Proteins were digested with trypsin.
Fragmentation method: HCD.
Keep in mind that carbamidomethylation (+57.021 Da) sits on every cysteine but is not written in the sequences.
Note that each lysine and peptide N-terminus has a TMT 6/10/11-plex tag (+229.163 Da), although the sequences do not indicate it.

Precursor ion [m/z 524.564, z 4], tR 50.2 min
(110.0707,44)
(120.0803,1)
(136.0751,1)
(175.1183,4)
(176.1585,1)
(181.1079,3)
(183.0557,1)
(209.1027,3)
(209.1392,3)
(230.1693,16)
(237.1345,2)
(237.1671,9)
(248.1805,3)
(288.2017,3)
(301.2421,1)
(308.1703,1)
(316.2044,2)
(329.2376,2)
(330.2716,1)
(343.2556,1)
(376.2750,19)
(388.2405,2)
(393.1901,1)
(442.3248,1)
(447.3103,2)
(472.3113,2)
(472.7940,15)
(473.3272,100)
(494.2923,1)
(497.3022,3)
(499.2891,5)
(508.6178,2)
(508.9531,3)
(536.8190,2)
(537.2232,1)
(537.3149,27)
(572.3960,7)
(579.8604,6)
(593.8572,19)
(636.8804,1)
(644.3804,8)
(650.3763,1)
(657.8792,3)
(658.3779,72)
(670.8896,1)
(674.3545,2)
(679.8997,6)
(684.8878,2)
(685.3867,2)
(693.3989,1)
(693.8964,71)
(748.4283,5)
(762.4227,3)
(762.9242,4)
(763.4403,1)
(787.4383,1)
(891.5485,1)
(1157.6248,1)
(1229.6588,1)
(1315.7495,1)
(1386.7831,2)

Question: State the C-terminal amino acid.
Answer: K, that is, lysine.

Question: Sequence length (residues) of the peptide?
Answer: 12 residues in total.

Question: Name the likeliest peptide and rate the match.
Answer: {"LKEDEIEAHVPK": "99%"}

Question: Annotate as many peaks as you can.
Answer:
473.3272,y2
658.3779,b7^2
693.8964,b8^2
110.0707,H immonium
537.3149,b5^2
376.2750,y1
593.8572,b6^2
230.1693,cleaved tag
472.7940,b4^2
237.1671,y2^2
572.3960,y3
762.9242,b9^2 13C
209.1027,AH internal
762.4227,b9^2
508.9531,b9^3 13C
209.1392,HV-CO internal
181.1079,AH-CO internal
1386.7831,b8
508.6178,b9^3
237.1345,HV internal
685.3867,b8-NH3^2
684.8878,b8-H2O^2
1315.7495,b7
308.1703,AHV internal
343.2556,b1

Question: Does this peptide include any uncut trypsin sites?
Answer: 1 skipped, after K2.

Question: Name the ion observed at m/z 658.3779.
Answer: m/z 658.3779 is assigned as b7^2, that is, the first 7 residues (LKEDEIE), charge 2+.

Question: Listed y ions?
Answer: y1, y2 and y3.

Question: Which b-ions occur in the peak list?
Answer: b1, b4, b5, b6, b7, b8 and b9.